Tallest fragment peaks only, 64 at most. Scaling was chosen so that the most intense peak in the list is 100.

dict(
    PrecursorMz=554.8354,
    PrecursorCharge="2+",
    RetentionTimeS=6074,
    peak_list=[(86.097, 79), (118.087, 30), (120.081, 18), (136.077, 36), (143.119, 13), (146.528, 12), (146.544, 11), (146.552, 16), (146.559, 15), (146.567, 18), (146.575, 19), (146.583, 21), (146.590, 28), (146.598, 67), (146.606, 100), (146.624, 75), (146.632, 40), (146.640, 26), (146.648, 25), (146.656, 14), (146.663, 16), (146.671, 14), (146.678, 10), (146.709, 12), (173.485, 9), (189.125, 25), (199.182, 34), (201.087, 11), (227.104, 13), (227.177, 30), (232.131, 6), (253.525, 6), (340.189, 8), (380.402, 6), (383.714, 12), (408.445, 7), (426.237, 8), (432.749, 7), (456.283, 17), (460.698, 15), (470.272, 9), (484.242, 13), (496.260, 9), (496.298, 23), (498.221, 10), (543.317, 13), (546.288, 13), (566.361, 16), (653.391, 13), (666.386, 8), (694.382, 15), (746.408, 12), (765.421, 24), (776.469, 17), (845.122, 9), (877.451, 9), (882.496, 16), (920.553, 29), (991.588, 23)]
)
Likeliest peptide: LLPELSGPLAV
Reliability: firm, 99%
Other possibilities: n/a
Precursor error: +2.1 ppm; Matched intensity: 29%; Bonds covered: 5 of 10; Protein match: Membrane protein FAM174A (FAM174A, Q8TBP5); Location: 22-32; Neutral mass: 1107.656 Da
Assigned peaks: Imm-L/I at 86.097, y1 at 118.087, y2 at 189.125, a2 at 199.182, b2 at 227.177, int LPE at 340.189, y5 at 456.283, int PELSG at 484.242, y6 at 543.317, b5 at 566.361, b6 at 653.391, y9 at 882.496, b9 at 920.553, b10 at 991.588

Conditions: The sample derives from Homo sapiens. Recorded for this sample: run type: fraction series; strain: SK-N-MC expressing HLA-A*02:01; material: cells; health: Ewing sarcoma; treatment: untreated; extract: HLA class I peptides (bb7.2 immunoprecipitation); fraction: 4. Note that the peptides were measured with no protease digestion. Recorded on Orbitrap Fusion.